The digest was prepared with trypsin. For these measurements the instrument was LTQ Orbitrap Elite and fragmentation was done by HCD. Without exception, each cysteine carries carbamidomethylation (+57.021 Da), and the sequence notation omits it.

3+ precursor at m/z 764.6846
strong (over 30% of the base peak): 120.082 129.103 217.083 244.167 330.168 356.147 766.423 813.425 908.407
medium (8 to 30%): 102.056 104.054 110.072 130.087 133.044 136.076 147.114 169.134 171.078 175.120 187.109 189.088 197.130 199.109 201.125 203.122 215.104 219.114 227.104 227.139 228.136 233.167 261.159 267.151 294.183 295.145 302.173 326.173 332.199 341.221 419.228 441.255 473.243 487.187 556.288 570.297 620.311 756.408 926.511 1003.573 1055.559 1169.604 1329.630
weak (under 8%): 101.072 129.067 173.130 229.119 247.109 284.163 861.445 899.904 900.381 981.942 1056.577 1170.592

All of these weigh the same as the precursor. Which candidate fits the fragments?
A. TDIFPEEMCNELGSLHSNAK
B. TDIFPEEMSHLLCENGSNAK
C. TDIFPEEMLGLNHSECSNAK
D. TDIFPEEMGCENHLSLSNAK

Candidate A. b and y ions with a match: 14 for A, 8 for B, 8 for C and 8 for D.

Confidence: very high, 99%
Assigned peaks: 217.083 b2 | 129.103 y1-18 | 120.082 imm F | 330.168 b3 | 356.147 internal-PEE | 813.425 y8 | 908.407 y16^2 | 227.104 internal-PE | 147.114 y1 | 110.072 imm H | 419.228 y4 | 556.288 y5 | 199.109 internal-PE-28 | 473.243 internal-DIFP | 189.088 a2 | 926.511 y9 | 302.173 a3 | 130.087 y1-17 | 201.125 y2-17 | 1329.630 y12 | 1169.604 y11 | 104.054 imm M | 102.056 imm E | 487.187 internal-PEEM | 133.044 imm C(cam) | 332.199 y3 | 1055.559 y10 | 756.408 y7 | 981.942 y17^2 | 229.119 internal-DI | 899.904 y16-17^2